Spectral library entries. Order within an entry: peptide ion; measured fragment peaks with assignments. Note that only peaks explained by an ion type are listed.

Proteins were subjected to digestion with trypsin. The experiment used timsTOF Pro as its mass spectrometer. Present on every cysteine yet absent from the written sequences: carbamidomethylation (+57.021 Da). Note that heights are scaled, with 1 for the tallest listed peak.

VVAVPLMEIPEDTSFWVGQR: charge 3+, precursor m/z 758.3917
	270.1818   0.053 b3
	342.1281   0.035 internal PED
	360.1957   0.152 y3
	369.2470   0.052 b4
	459.2668   0.144 y4
	471.2254   0.260 internal PLME
	579.3848   0.043 b6
	584.3062   0.254 internal PLMEI
	645.3434   0.448 y5
	652.3054   0.099 y11-H2O 2+
	652.7961   0.080 y11-NH3 2+
	792.4202   0.100 y6
	839.4731   0.270 b8
	879.4437   0.208 y7
	952.5595   0.052 b9
	980.4864   0.035 y8
	1095.5186   0.211 y9
	1224.5613   0.035 y10
	1225.5651   0.038 y10 iso1
	1321.6135   1.000 y11
	1434.7020   0.077 y12
	1904.9042   0.131 y16
Probability correct: 99%

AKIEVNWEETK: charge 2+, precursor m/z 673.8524
	248.1588   0.029 y2
	295.2103   0.045 b3-H2O
	313.2216   0.085 b3
	342.2021   0.014 internal IEV
	343.1577   0.017 internal EVN
	359.1914   0.038 y3-H2O
	377.2008   0.044 y3
	414.2697   0.015 a4
	425.2426   0.027 b4-NH3
	430.1695   0.027 internal NWE
	442.2630   0.076 b4
	456.2453   0.025 internal IEVN
	488.2317   0.029 y4-H2O
	506.2421   0.124 y4
	513.3356   0.032 a5
	529.2376   0.031 internal EVNW
	541.3317   0.080 b5
	559.2136   0.031 internal NWEE
	629.3188   0.028 y10-H2O 2+
	655.3736   0.024 b6
	692.3228   0.167 y5
	806.3660   0.377 y6
	824.4233   0.014 b7-NH3
	841.4540   0.030 b7
	905.4334   0.325 y7
	970.4948   0.049 b8
	1016.4609   0.095 y8-H2O
	1034.4749   0.584 y8
	1081.5159   0.014 b9-H2O
	1099.5369   0.043 b9
	1129.5464   0.016 y9-H2O
	1147.5599   0.577 y9
	1275.6550   0.323 y10
	1346.6913   1.000 parent
Probability correct: 99%